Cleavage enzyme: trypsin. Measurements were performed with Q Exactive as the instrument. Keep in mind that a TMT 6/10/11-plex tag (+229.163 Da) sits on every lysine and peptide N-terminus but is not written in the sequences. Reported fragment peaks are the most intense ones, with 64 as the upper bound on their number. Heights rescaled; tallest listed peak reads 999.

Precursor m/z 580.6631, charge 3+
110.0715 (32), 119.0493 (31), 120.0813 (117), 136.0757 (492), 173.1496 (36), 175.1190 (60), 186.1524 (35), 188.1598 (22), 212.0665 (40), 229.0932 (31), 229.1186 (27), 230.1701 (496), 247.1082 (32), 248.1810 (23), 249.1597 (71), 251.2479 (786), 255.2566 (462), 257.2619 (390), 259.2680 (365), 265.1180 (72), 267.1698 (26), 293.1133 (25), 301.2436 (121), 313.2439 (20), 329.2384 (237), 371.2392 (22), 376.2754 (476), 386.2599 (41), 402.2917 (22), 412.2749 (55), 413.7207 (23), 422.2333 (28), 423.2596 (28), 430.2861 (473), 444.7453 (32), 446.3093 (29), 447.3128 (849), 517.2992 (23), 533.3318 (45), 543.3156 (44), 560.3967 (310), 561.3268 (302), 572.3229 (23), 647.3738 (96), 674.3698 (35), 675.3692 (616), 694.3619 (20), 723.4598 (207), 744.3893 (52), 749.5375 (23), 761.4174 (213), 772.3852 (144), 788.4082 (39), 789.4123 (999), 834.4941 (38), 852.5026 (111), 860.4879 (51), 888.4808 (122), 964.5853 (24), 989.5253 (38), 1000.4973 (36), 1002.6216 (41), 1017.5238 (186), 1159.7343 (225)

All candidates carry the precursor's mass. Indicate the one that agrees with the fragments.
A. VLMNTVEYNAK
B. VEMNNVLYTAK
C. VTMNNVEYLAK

C: VTMNNVEYLAK.

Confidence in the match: 99%
Explained peaks: 376.2754: y1; 447.3128: y2; 560.3967: y3; 723.4598: y4; 852.5026: y5; 329.2384: b1; 430.2861: b2; 561.3268: b3; 675.3692: b4; 789.4123: b5; 888.4808: b6; 1017.5238: b7; 834.4941: y5-H2O; 412.2749: b2-H2O; 543.3156: b3-H2O; 772.3852: b5-NH3; 1000.4973: b7-NH3; 301.2436: a1; 402.2917: a2; 533.3318: a3; 647.3738: a4; 761.4174: a5; 860.4879: a6; 989.5253: a7; 229.0932: int NN; 229.1186: int VE; 265.1180: int EY-CO; 293.1133: int EY; 136.0757: imm Y; 230.1701: tag ion